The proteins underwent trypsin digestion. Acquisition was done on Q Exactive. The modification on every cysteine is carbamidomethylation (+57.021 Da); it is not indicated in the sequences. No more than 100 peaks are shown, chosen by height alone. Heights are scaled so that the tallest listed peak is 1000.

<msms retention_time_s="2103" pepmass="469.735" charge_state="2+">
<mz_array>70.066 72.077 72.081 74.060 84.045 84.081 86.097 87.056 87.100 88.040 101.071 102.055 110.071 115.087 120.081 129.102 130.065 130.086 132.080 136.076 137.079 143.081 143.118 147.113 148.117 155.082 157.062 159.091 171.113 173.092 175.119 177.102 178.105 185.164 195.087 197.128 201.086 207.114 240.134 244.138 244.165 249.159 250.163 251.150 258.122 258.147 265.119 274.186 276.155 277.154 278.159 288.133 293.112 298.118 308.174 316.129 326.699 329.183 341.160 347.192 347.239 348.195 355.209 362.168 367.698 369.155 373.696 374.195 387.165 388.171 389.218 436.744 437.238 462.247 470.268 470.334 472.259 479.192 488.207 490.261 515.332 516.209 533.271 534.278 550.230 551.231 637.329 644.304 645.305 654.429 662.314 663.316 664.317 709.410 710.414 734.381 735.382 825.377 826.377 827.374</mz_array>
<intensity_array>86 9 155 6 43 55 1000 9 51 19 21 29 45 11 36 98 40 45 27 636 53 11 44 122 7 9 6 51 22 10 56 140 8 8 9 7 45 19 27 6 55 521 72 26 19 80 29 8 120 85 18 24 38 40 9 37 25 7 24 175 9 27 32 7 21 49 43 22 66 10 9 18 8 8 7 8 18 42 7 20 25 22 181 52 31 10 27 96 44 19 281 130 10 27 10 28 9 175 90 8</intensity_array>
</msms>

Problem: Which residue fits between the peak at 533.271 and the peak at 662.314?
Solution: For a gap of 129.043, the match is glutamate (E), with residue mass 129.043.

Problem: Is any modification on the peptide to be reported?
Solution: No, nothing to report.

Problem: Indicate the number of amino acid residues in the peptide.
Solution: The peptide is 7 residues long.

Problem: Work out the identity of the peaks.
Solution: 147.113 -> y(1); 276.155 -> y(2); 347.192 -> y(3); 533.271 -> y(4); 662.314 -> y(5); 825.377 -> y(6); 277.154 -> b(2); 129.102 -> y(1)-H2O; 130.086 -> y(1)-NH3; 258.147 -> y(2)-H2O; 329.183 -> y(3)-H2O; 644.304 -> y(5)-H2O; 249.159 -> a(2); 173.092 -> int(AE-CO); 201.086 -> int(AE); 258.122 -> int(WA); 265.119 -> int(YE-CO); 288.133 -> int(EW-CO); 293.112 -> int(YE); 298.118 -> int(EW-H2O); 316.129 -> int(EW); 369.155 -> int(EWA-H2O); 387.165 -> int(EWA); 479.192 -> int(YEW); 516.209 -> int(EWAE); 550.230 -> int(YEWA); 84.045 -> immonium E-H2O; 84.081 -> immonium K-NH3; 86.097 -> immonium L/I; 102.055 -> immonium E; 136.076 -> immonium Y; 159.091 -> immonium W; 87.100 -> immonium L/I+i; 137.079 -> immonium Y+i; 148.117 -> y(1)+i; 250.163 -> a(2)+i; 278.159 -> b(2)+i; 348.195 -> y(3)+i; 388.171 -> int(EWA)+i; 534.278 -> y(4)+i; 551.231 -> int(YEWA)+i; 645.305 -> y(5)-H2O+i; 663.316 -> y(5)+i; 664.317 -> y(5)+2i; 826.377 -> y(6)+i; 827.374 -> y(6)+2i

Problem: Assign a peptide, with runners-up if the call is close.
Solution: LYEWAEK
Est. probability: 99%
Probable co-eluting peptide: IHGPGEDQVAYGHLQVR (4+, m/z 469.74): 175.119 -> y(1); 251.150 -> b(2); 274.186 -> y(2); 308.174 -> b(3); 462.247 -> b(5); 515.332 -> y(4); 709.410 -> y(6)